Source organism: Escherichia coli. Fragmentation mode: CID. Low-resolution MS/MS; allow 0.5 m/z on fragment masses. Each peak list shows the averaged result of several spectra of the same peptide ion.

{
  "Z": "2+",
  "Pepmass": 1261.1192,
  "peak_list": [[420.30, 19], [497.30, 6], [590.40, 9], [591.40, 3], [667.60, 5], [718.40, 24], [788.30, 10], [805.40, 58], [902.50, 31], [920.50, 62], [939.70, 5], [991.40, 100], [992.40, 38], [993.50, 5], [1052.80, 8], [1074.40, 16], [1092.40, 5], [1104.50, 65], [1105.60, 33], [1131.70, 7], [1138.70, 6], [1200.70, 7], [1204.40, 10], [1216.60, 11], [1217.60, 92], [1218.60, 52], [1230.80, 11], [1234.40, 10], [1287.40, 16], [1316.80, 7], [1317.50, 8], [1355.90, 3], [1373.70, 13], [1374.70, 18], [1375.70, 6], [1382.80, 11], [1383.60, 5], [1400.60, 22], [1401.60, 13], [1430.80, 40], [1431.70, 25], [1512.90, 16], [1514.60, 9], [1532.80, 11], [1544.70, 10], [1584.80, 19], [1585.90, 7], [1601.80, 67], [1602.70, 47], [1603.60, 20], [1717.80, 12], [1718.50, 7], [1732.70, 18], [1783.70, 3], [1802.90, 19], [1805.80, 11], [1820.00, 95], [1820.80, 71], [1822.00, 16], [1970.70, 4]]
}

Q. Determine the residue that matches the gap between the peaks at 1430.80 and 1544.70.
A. The spacing comes out at 113.90. That corresponds to asparagine (N), residue mass 114.04.

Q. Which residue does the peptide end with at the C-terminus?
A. It is arginine (R).

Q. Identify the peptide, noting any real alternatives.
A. NGGTATTVSMGNGGVLLADSGAAVSGTR (99%)

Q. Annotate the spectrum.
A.
420.30: y4
590.40: y6
718.40: y8
805.40: y9
991.40: y11
1104.50: y12
1217.60: y13
1316.80: y14
1373.70: y15
1430.80: y16
1544.70: y17
1601.80: y18
1732.70: y19
1820.00: y20
1204.40: y27^2
788.30: y9-NH3
1200.70: y13-NH3
1355.90: y15-H2O
1802.90: y20-NH3
902.50: b10-H2O
1074.40: b12-NH3
1131.70: b13-NH3
1287.40: b15-NH3
1400.60: b16-NH3
1512.90: b17-H2O
920.50: y10 or b10
1584.80: b18-NH3 or y18-NH3
591.40: y6+i
992.40: y11+i
1105.60: y12+i
1218.60: y13+i
1401.60: b16-NH3+i
1431.70: y16+i
1602.70: y18+i
1820.80: y20+i

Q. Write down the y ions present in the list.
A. y4, y6, y8, y9, y11, y12, y13, y14, y15, y16, y17, y18, y19, y20 and y27.